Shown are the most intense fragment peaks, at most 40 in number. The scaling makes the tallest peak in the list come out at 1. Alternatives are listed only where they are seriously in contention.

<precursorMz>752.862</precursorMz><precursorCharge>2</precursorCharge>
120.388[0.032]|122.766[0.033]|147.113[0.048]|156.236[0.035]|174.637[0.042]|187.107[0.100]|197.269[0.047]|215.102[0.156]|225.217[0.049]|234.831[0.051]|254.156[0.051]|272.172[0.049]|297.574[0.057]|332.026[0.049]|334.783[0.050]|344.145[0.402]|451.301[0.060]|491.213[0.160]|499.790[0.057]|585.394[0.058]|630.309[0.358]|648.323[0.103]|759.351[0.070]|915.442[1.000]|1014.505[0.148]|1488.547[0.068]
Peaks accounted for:
147.11  y1
187.11  a2
215.10  b2
344.15  b3
491.21  b4
630.31  y6
759.35  y7
915.44  y9
1014.51  y10
Putative peptide: DVEFVGVEPEGAEK
How sure: very high, 99%
Modifications: none
Chemical formula: C66H101N15O25
Calculated monoisotopic mass: 1503.7093 Da
Bond coverage: 7 of 13
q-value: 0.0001
Measured neutral mass: 1503.709 Da
Residues whose order the peaks leave open: D1-V2, G6-V7, P9-E13

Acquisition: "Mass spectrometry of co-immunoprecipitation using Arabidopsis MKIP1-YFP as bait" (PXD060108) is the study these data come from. The biological material was derived from Arabidopsis thaliana. Conditions of this sample: strain: Col-0; extract: anti-YFP co-immunoprecipitate. The protease used was trypsin. Acquisition was done on Q Exactive. Charge deconvolution was applied to those fragments whose charge was readable.